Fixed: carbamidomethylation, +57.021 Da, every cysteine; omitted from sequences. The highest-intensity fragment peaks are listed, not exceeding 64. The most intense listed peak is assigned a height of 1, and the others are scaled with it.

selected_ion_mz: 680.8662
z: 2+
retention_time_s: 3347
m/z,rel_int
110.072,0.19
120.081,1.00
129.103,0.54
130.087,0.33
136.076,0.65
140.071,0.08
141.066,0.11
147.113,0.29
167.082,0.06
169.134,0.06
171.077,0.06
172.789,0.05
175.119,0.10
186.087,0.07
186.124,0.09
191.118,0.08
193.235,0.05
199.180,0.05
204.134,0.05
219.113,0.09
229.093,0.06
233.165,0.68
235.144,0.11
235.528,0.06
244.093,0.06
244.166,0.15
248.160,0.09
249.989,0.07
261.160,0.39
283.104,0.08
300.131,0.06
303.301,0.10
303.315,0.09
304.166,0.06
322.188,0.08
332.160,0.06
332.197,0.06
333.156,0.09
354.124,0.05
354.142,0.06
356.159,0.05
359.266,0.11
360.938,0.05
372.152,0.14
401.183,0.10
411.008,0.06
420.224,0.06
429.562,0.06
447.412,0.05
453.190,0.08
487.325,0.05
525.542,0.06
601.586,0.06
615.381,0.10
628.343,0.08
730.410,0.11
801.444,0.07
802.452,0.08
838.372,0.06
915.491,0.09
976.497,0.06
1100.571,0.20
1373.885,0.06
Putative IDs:
1. IFANNADQQLVK [99%]
Elemental formula: C60H97N17O19
Calculated monoisotopic mass: 1359.7147 Da
Precursor error: +2.3 ppm
Cleavages seen: 9 of 11
Organism: Mus musculus
Neutral mass: 1359.718 Da
Residues whose order the peaks leave open: I1-F2, L10-V11
Identified fragments:
mz,ion
120.08,imm(F)
129.10,y1-H2O
130.09,y1-NH3
147.11,y1
186.09,int AN
191.12,int FA-CO
219.11,int FA
229.09,int NN
233.17,a2
244.09,int DQ
261.16,b2
300.13,int ANN
332.20,b3
333.16,int FAN
359.27,y3
372.15,int DQQ
487.33,y4
615.38,y5
730.41,y6
801.44,y7
915.49,y8
1100.57,y10

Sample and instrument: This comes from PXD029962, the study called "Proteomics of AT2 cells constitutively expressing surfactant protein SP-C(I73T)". The sample was obtained from Mus musculus. Sample conditions: strain: C57BL/6J; material: isolated lung alveolar type 2 cells; genotype: wild type (WT/CreERT). Proteolysis was carried out with trypsin. Acquisition details: instrument Q Exactive HF, fragmentation HCD.